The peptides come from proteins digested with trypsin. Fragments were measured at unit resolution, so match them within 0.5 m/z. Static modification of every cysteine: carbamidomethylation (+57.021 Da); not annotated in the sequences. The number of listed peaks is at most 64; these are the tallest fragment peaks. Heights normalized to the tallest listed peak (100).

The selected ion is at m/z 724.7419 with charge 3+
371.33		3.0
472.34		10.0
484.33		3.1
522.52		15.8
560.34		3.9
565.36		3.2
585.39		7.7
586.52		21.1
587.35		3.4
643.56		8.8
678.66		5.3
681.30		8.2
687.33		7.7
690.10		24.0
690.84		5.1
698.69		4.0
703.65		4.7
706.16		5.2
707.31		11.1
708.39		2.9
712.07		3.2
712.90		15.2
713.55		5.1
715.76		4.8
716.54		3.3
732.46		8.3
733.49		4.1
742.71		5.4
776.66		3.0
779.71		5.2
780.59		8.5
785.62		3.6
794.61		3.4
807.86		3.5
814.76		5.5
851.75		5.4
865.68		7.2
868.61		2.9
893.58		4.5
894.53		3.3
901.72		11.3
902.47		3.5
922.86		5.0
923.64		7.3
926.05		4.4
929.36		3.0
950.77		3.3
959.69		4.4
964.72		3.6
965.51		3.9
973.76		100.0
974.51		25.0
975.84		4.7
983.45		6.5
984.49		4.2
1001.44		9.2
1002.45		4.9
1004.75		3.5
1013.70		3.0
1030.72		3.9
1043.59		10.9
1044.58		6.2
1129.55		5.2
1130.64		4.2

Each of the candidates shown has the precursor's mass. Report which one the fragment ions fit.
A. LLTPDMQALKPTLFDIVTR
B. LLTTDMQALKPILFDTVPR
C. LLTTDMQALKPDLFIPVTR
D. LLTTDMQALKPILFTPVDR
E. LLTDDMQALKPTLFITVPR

(E)
Per candidate, the matched b and y ions number 7 for A, 8 for B, 7 for C, 4 for D and 19 for E.

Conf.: 99%
Marked peaks: y3 371.33, y4 472.34, y9++ 522.52, b10++ 565.36, y5 585.39, y10++ 586.52, y6 732.46, y15++ 865.68, b16++ 901.72, y17++ 973.76, b9-H2O 983.45, b9 1001.44, b9 isotope 1002.45, y9 1043.59, y9 isotope 1044.58, b10 1129.55, b10 isotope 1130.64